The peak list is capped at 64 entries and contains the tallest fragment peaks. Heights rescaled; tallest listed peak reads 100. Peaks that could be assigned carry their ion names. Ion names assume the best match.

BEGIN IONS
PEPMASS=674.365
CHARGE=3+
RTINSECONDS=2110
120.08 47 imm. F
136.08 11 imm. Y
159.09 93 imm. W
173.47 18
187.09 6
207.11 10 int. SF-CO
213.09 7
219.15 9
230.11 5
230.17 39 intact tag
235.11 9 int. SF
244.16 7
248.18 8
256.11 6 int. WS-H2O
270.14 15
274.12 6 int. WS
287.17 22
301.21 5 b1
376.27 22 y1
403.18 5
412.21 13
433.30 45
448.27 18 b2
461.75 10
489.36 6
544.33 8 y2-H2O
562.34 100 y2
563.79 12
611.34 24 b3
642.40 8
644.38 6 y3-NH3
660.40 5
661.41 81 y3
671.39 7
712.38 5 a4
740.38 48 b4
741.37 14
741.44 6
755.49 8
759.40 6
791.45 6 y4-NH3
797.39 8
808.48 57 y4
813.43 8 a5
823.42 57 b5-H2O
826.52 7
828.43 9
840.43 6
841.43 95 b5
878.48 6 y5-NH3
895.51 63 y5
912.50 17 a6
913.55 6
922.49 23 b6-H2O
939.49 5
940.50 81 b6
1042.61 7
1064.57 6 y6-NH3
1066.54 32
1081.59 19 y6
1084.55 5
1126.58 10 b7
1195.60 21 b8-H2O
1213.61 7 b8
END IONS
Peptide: [TMT6plex]-AFYETVWSFVE[Carbamidomethyl]K[TMT6plex], very likely
Mods: a TMT 6/10/11-plex tag on the N-terminus, carbamidomethylation on E11 and a TMT 6/10/11-plex tag on K12 | Monoisotopic mass: 2020.0712 Da | Bond coverage: 11 of 11 | From protein: NADH-ubiquinone oxidoreductase 78 kDa subunit, mitochondrial (CTHT_0005960, G0RYA1) | Position in protein: 501-512 | Protein's organism: Chaetomium thermophilum | Precursor neutral mass: 2020.073 Da | Stretches of unproven order: none

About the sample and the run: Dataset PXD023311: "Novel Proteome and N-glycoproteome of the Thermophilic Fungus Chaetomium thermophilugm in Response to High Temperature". Taxonomy: Thermochaetoides thermophila. Sample conditions: strain: CGMCC 3.17990; material: mycelium; medium: CCM medium; time: 3 days growth; temperature: 30, 50 and 55 °C mixed in one TMT set; fraction: 14. The digestion used trypsin. Fragmentation: HCD; instrument: Q Exactive Plus.